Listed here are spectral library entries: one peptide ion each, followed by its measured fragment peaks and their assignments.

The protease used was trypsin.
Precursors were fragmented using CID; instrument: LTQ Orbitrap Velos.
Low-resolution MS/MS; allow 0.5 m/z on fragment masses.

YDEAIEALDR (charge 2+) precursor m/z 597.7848
(233.08, 113)
(279.03, 318) [b2+]
(290.08, 198) [y2+]
(316.12, 153)
(403.21, 279) [y3+]
(408.17, 290) [b3+]
(429.07, 145)
(474.22, 573) [y4+]
(479.12, 535) [b4+]
(480.09, 116) [b4+ 13C]
(539.23, 267)
(540.19, 123)
(561.31, 107)
(564.28, 225) [a5+]
(566.86, 117)
(574.22, 393) [b5-H2O+]
(575.35, 140) [b5-H2O+ 13C]
(576.69, 171)
(579.19, 300)
(580.22, 644)
(585.26, 437)
(586.22, 302)
(588.63, 368) [precursor-H2O++]
(589.35, 314)
(603.29, 209) [y5+]
(617.28, 154)
(688.28, 218)
(716.38, 999) [y6+]
(717.38, 290) [y6+ 13C]
(721.28, 216) [b6+]
(787.40, 597) [y7+]
(788.49, 163) [y7+ 13C]
(789.79, 234)
(790.54, 223)
(792.31, 149) [b7+]
(851.34, 263)
(905.39, 228) [b8+]
(916.49, 641) [y8+]
(917.46, 187) [y8+ 13C]
(933.52, 124)
Assignment confidence: very strong

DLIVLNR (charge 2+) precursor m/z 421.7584
(201.13, 233) [a2+]
(229.10, 313) [b2+]
(289.13, 97) [y2+]
(297.26, 58)
(307.53, 106)
(319.13, 57)
(321.14, 46)
(333.18, 63)
(341.34, 51)
(342.20, 531) [b3+]
(349.12, 63)
(357.16, 46)
(359.26, 95)
(361.13, 115)
(362.06, 51)
(363.18, 243)
(364.20, 56)
(375.19, 127)
(377.26, 123)
(379.18, 58)
(385.11, 126)
(386.16, 74)
(391.33, 53)
(393.32, 78)
(394.35, 88)
(402.23, 427) [y3+]
(403.19, 811)
(404.17, 384)
(404.78, 50)
(405.44, 49)
(409.27, 45)
(412.09, 95)
(412.89, 329) [precursor-H2O++]
(441.24, 260) [b4+]
(501.34, 999) [y4+]
(547.85, 62)
(554.44, 74) [b5+]
(576.32, 160)
(614.43, 730) [y5+]
(615.47, 52) [y5+ 13C]
Assignment confidence: very strong

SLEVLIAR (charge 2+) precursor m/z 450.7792
(173.05, 265) [a2+]
(175.04, 66) [y1+]
(201.06, 255) [b2+]
(246.08, 141) [y2+]
(330.14, 165) [b3+]
(349.19, 113)
(350.79, 121) [y6++]
(359.21, 325) [y3+]
(363.15, 152)
(379.13, 80)
(386.22, 124)
(387.18, 61)
(389.20, 124)
(391.14, 137)
(393.22, 271)
(405.15, 110)
(406.28, 70)
(407.26, 149) [y7++]
(415.14, 173)
(422.30, 78)
(429.12, 288) [b4+]
(432.18, 412)
(433.18, 878)
(434.18, 117)
(437.16, 66)
(441.07, 137)
(441.88, 236) [precursor-H2O++]
(472.36, 374) [y4+]
(524.13, 64)
(542.37, 258) [b5+]
(551.42, 247)
(552.34, 67)
(571.45, 434) [y5+]
(572.39, 85) [y5+ 13C]
(583.68, 67)
(611.14, 111)
(612.03, 69)
(655.36, 168) [b6+]
(700.45, 999) [y6+]
(701.53, 104) [y6+ 13C]
Assignment confidence: very strong

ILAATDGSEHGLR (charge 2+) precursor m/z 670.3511
(227.17, 59) [b2+]
(298.14, 71) [b3+]
(345.23, 74) [y3+]
(446.26, 53)
(452.31, 48) [b5-H2O+]
(482.31, 130) [y4+]
(486.41, 97) [y9++]
(512.80, 74) [y10-H2O++]
(521.74, 147) [y10++]
(522.34, 68)
(529.38, 58)
(547.57, 53)
(548.37, 213) [y11-H2O++]
(554.29, 112)
(557.41, 999) [y11++]
(585.31, 128) [b6+]
(605.24, 153)
(611.36, 64) [y5+]
(613.99, 253) [y12++]
(652.50, 320)
(653.32, 48)
(661.48, 696) [precursor-H2O++]
(692.43, 103)
(698.38, 77) [y6+]
(755.43, 459) [y7+]
(756.46, 155) [y7+ 13C]
(793.49, 150)
(870.49, 317) [y8+]
(871.46, 98) [y8+ 13C]
(894.47, 264)
(895.60, 74)
(971.49, 405) [y9+]
(972.53, 144) [y9+ 13C]
(995.51, 85) [b10+]
(1041.56, 158)
(1042.55, 211) [y10+]
(1043.56, 82) [y10+ 13C]
(1112.68, 48)
(1113.59, 307) [y11+]
(1114.55, 153) [y11+ 13C]
Assignment confidence: very strong